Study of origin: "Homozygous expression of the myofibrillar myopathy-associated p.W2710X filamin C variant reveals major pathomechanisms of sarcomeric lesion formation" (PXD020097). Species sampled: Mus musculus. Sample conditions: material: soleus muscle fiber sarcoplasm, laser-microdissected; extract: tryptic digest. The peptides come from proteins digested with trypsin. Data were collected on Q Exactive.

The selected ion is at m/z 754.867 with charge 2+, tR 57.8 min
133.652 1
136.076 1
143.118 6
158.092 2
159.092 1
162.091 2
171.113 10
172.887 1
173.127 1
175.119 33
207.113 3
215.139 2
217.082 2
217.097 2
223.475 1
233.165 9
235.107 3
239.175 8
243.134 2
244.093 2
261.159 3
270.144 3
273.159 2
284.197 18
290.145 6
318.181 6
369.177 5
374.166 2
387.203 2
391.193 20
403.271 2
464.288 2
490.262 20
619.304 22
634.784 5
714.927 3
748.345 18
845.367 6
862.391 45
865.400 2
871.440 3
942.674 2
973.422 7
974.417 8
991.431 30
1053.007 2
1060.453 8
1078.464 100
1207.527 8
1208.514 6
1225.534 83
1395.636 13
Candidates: {"IGIFSENEEVTDR": "99%"}
Bond coverage: 12 of 12
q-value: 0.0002
Source protein: Sarcoplasmic/endoplasmic reticulum calcium ATPase 1 (Atp2a1, Q8R429)
Species: Mus musculus
Neutral mass: 1507.719 Da
Order taken from the database: none
Explained peaks:
y1 175.119
y2 290.145
y3 391.193
y4 490.262
y5 619.304
y6 748.345
y7 862.391
y8 991.431
y9 1078.464
y10 1225.534
y12 1395.636
b2 171.113
b3 284.197
y1-NH3 158.092
y3-NH3 374.166
y7-NH3 845.367
y8-H2O 973.422
y9-H2O 1060.453
y10-H2O 1207.527
y10-NH3 1208.514
a2 143.118
internal FS-CO 207.113
internal SE 217.082
internal FS-H2O 217.097
internal IF-CO 233.165
internal FS 235.107
internal EN 244.093
internal IF 261.159
internal GIF 318.181
y8-H2O iso1 974.417